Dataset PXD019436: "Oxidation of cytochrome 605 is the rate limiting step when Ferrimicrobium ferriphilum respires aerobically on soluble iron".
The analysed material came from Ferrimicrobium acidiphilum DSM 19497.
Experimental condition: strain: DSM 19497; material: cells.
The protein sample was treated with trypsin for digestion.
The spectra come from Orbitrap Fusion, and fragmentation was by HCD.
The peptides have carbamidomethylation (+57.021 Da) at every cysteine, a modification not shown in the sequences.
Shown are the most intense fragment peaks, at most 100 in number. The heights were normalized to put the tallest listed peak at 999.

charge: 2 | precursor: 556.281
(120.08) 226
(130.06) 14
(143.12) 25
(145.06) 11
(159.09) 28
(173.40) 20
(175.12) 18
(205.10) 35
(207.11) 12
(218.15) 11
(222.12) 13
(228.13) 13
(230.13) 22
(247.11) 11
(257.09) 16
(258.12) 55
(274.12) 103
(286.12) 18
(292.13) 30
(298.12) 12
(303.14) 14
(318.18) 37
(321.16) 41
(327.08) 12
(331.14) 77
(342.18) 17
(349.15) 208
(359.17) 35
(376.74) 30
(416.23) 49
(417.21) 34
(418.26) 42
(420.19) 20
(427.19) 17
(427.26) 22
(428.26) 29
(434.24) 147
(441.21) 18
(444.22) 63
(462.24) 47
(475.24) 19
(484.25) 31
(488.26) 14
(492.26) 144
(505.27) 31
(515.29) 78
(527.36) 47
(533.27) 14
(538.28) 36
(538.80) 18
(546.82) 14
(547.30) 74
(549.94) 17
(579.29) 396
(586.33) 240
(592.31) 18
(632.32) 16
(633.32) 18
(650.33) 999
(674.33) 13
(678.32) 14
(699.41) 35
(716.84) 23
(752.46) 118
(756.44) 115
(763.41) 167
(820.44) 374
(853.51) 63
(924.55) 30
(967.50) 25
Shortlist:
* GSFGIASGM(ox)LR	99%
Modified residues: oxidation on M9
Molecular formula: C47H78N14O15S
Monoisotopic mass: 1110.5492 Da
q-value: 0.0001
Protein match: Antiseptic resistance protein (qacA1, A0A0D8FS87)
Species: Ferrimicrobium acidiphilum
Observed mass: 1110.547 Da
Termini: one end was not made by the enzyme
Explained peaks: 650.33 is y6; 579.29 is y5; 820.44 is y8; 586.33 is y6-CH4SO; 120.08 is immonium F; 349.15 is b4; 763.41 is y7; 434.24 is a5; 492.26 is y4; 756.44 is y8-CH4SO; 274.12 is b3-H2O; 331.14 is b4-H2O; 444.22 is b5-H2O; 462.24 is b5; 321.16 is a4; 318.18 is FGI internal; 205.10 is FG internal; 699.41 is y7-CH4SO; 484.25 is y9^2; 505.27 is a6; 292.13 is b3; 428.26 is y4-CH4SO; 967.50 is y9; 175.12 is y1; 632.32 is y6-H2O; 533.27 is b6; 145.06 is b2